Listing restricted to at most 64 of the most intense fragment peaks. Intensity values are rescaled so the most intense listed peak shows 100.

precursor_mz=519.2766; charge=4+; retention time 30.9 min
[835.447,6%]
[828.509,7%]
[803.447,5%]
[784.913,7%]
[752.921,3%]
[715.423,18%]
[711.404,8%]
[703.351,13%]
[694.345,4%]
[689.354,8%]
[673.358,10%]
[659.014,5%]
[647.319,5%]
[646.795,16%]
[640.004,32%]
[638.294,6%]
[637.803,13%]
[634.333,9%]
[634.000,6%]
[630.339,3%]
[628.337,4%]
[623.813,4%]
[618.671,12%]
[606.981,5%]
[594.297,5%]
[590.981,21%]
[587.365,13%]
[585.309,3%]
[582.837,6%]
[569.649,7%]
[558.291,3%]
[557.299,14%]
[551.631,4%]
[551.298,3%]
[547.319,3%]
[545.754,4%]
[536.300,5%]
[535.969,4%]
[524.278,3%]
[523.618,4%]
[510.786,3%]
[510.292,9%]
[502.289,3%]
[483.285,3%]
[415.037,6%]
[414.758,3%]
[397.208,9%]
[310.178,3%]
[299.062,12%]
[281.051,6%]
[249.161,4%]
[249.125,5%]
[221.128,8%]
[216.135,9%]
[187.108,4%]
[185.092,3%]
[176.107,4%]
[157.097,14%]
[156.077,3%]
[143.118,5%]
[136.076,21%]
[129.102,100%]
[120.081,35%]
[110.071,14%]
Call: GVFTTM[+15.9949]EKAGAHLQGGAKRV
Estimated probability: 99%
Molecular formula: C89H148N28O27S
Theoretical neutral mass: 2073.0789 Da
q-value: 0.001
Protein: Glyceraldehyde-3-phosphate dehydrogenase (GAPDH, P04406)
Neutral mass: 2073.077 Da
Matched peaks: 110.071 (immonium H) | 120.081 (immonium F) | 129.102 (a2) | 157.097 (b2) | 221.128 (int(FT-CO)) | 249.125 (int(FT)) | 414.758 (y8 2+) | 483.285 (y9 2+) | 510.292 (y10-NH3 2+) | 523.618 (y15 3+) | 547.319 (y11 2+) | 557.299 (y16 3+) | 582.837 (y12 2+) | 587.365 (y6) | 590.981 (y17 3+) | 640.004 (y18 3+) | 711.404 (y14 2+) | 715.423 (y7) | 752.921 (y15-CH4SO 2+) | 784.913 (y15 2+) | 803.447 (y16-CH4SO 2+) | 828.509 (y8) | 835.447 (y16 2+)

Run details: Species listed for the study: Escherichia coli and Homo sapiens. Sample conditions: strain: A549; material: cells. Keep in mind that nobody digested this sample with a protease before measuring it. The measurements used Orbitrap Exploris 480 as the mass spectrometer and HCD for fragmentation.